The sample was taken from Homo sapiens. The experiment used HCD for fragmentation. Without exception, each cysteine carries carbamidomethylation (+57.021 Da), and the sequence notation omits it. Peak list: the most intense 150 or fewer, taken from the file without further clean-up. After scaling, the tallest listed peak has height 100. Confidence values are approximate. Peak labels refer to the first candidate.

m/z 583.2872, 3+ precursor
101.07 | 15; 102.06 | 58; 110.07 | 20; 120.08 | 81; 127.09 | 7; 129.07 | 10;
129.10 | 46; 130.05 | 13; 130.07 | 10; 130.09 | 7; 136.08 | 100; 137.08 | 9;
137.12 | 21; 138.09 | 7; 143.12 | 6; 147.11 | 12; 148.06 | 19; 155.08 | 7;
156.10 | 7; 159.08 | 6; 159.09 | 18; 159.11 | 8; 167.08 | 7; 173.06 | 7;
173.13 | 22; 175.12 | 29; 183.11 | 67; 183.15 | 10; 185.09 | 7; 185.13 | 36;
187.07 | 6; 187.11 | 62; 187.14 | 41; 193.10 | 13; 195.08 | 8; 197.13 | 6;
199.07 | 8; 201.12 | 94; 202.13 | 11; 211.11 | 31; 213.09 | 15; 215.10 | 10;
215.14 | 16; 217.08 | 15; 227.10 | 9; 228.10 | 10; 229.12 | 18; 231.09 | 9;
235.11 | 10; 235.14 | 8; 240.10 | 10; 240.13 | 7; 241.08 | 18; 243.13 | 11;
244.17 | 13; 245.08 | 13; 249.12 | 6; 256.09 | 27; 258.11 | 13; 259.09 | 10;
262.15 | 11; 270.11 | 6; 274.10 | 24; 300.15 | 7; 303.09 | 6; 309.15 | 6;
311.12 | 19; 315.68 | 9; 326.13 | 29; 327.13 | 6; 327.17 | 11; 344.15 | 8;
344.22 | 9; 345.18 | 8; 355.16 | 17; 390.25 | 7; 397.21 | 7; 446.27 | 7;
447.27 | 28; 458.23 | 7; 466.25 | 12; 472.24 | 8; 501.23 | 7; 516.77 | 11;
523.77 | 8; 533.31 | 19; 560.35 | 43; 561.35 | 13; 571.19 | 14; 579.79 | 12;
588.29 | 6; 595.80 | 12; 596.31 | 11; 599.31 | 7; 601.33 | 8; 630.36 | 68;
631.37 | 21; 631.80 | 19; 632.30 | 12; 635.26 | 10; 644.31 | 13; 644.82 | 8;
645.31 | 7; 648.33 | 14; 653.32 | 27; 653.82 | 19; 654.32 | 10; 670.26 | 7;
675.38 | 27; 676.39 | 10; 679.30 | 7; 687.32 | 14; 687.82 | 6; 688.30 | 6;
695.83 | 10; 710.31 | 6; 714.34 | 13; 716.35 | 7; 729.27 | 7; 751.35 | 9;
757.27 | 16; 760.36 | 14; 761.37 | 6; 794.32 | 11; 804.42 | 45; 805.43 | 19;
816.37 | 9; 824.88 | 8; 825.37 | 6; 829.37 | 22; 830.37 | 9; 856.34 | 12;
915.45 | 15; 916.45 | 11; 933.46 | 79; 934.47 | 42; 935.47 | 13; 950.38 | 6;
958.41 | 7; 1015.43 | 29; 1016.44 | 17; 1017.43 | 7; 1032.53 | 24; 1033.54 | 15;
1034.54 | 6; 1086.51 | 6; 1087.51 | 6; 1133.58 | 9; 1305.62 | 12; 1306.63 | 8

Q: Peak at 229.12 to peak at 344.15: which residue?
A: The match is aspartate (D): gap 115.03, residue mass 115.03.

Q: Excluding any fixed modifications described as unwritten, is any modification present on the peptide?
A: None.

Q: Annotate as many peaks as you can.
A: 175.12 y1 +R; 262.15 y2 +S; 390.25 y3 +K; 447.27 y4 +G; 560.35 y5 +L; 675.38 y6 +D; 804.42 y7 +E; 933.46 y8 +E; 1032.53 y9 +V; 516.77 y9^2+; 1133.58 y10 +T; 595.80 y11^2+ +G; 1305.62 y12 +D; 653.32 y12^2+; 229.12 b2 +EV; 344.15 b3 +D; 915.45 y8-H2O; 458.23 y8-H2O^2+; 644.31 y12-H2O^2+; 211.11 b2-H2O; 326.13 b3-H2O; 102.06 a1; 201.12 a2; 256.09 int DGT-H2O; 274.10 int DGT; 202.13 a2 iso1; 561.35 y5 iso1; 596.31 y11^2+ iso1; 644.82 y12-H2O^2+ iso1; 645.31 y12-H2O^2+ iso2; 653.82 y12^2+ iso1; 654.32 y12^2+ iso2; 676.39 y6 iso1; 805.43 y7 iso1; 916.45 y8-H2O iso1; 934.47 y8 iso1; 935.47 y8 iso2; 1033.54 y9 iso1; 1034.54 y9 iso2; 1306.63 y12 iso1

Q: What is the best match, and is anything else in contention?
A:
- EVDVDGTVEEDLGKSR (very high, 99%)

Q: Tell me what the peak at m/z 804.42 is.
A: The ion y7 gives the peak at m/z 804.42; it corresponds to the last 7 residues (EDLGKSR), charge 1+.

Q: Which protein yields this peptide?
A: Endoplasmin (HSP90B1, P14625), residues 24 to 39.